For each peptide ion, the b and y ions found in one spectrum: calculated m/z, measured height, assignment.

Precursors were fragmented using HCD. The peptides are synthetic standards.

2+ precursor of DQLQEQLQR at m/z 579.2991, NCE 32
{175.119, 16} (y(1));{244.093, 100} (b(2));{303.178, 16} (y(2));{357.177, 13} (b(3));{401.214, 1} (y(6)^2);
{416.262, 15} (y(3));{457.756, 2} (y(7)^2);{485.235, 2} (b(4));{544.320, 24} (y(4));{614.278, 2} (b(5));
{673.363, 55} (y(5));{801.421, 65} (y(6));{914.505, 51} (y(7))

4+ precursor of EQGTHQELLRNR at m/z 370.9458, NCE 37
{175.119, 34} (y(1));{223.135, 3} (y(3)^2);{258.108, 8} (b(2));{279.677, 8} (y(4)^2);{289.162, 21} (y(2));
{336.219, 33} (y(5)^2);{355.869, 44} (y(8)^3);{389.551, 2} (y(9)^3);{400.741, 31} (y(6)^2);{408.558, 2} (y(10)^3);
{464.770, 100} (y(7)^2);{533.299, 29} (y(8)^2);{558.347, 3} (y(4));{583.823, 3} (y(9)^2);{671.431, 3} (y(5));
{800.474, 2} (y(6))

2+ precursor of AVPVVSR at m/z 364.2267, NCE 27
{171.113, 7} (b(2));{175.119, 3} (y(1));{262.151, 3} (y(2));{279.174, 100} (y(5)^2);{361.219, 39} (y(3));
{460.288, 23} (y(4));{557.341, 49} (y(5))

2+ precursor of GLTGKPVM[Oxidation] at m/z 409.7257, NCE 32
{166.053, 35} (y(1));{171.113, 18} (b(2));{265.122, 8} (y(2));{272.160, 3} (b(3));{324.673, 2} (y(6)^2);
{362.174, 100} (y(3));{490.269, 10} (y(4));{547.291, 28} (y(5));{648.339, 45} (y(6))

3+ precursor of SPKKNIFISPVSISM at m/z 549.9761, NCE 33
{150.058, 84} (y(1));{157.097, 7} (b(3)^2);{185.092, 11} (b(2));{237.090, 100} (y(2));{313.187, 2} (b(3));
{408.242, 4} (b(7)^2);{441.282, 2} (b(4));{464.784, 4} (b(8)^2);{508.300, 20} (b(9)^2);{555.325, 2} (b(5));
{556.827, 14} (b(10)^2);{606.361, 25} (b(11)^2);{649.877, 32} (b(12)^2);{668.409, 6} (b(6));{706.419, 5} (b(13)^2);
{749.935, 3} (b(14)^2);{815.477, 5} (b(7));{928.561, 14} (b(8));{1015.594, 19} (b(9));{1211.715, 2} (b(11));
{1298.747, 2} (b(12))

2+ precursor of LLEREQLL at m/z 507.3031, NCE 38
{132.102, 29} (y(1));{227.175, 16} (b(2));{245.186, 11} (y(2));{329.698, 10} (y(5)^2);{512.319, 9} (b(4));
{641.362, 31} (b(5));{658.388, 28} (y(5));{769.420, 100} (b(6));{787.431, 85} (y(6));{882.504, 12} (b(7));
{900.515, 51} (y(7))

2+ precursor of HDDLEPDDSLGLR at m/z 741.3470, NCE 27
{175.119, 5} (y(1));{253.093, 48} (b(2));{345.224, 2} (y(3));{368.120, 24} (b(3));{481.204, 25} (b(4));
{545.341, 20} (y(5));{610.247, 77} (b(5));{660.367, 14} (y(6));{775.394, 2} (y(7));{822.326, 7} (b(7));
{872.447, 100} (y(8));{937.353, 10} (b(8));{1001.490, 23} (y(9));{1114.574, 16} (y(10));{1194.491, 1} (b(11));
{1229.601, 28} (y(11));{1307.575, 2} (b(12));{1344.628, 18} (y(12))

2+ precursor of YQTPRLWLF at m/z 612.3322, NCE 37
{166.086, 49} (y(1));{279.170, 14} (y(2));{292.129, 47} (b(2));{646.331, 8} (b(5));{759.415, 13} (b(6));
{831.488, 92} (y(6));{932.535, 100} (y(7));{945.494, 31} (b(7));{1060.594, 16} (y(8))